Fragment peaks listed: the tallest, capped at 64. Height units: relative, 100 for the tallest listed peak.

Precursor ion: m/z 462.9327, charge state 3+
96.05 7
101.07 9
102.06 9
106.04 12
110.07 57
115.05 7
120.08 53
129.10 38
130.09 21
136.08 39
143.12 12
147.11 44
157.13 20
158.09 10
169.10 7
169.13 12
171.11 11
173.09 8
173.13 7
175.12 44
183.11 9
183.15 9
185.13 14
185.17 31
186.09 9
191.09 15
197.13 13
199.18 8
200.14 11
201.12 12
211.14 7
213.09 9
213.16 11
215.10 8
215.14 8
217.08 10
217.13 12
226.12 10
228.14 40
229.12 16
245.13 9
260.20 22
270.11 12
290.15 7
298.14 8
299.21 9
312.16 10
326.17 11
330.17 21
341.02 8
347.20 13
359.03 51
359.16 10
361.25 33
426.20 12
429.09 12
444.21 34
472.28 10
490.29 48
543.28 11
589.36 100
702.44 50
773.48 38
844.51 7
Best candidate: GGLVDTAALVETLK [confident, 99%]
PTMs: none | Chemical formula: C61H107N15O21 | Precursor error: -0.2 ppm | Organism: Streptomyces rimosus | Residues the ladder does not order: V4-T6
What each peak is: 147.11 is y(1), 260.20 is y(2), 361.25 is y(3), 490.29 is y(4), 589.36 is y(5), 702.44 is y(6), 773.48 is y(7), 844.51 is y(8), 115.05 is b(2), 228.14 is b(3), 543.28 is b(6), 129.10 is y(1)-H2O, 130.09 is y(1)-NH3, 472.28 is y(4)-H2O, 200.14 is a(3), 312.16 is int VET-H2O, 330.17 is int VET, 359.16 is int DTAA, 102.06 is immonium E

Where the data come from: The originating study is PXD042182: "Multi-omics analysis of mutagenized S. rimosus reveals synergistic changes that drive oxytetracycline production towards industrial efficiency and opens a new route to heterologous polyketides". Sample organism: Streptomyces rimosus subsp. rimosus. The sample: material: cells. The digesting enzyme was trypsin. Measured on Q Exactive HF. The software merged each recognised isotope cluster into one peak at charge 1.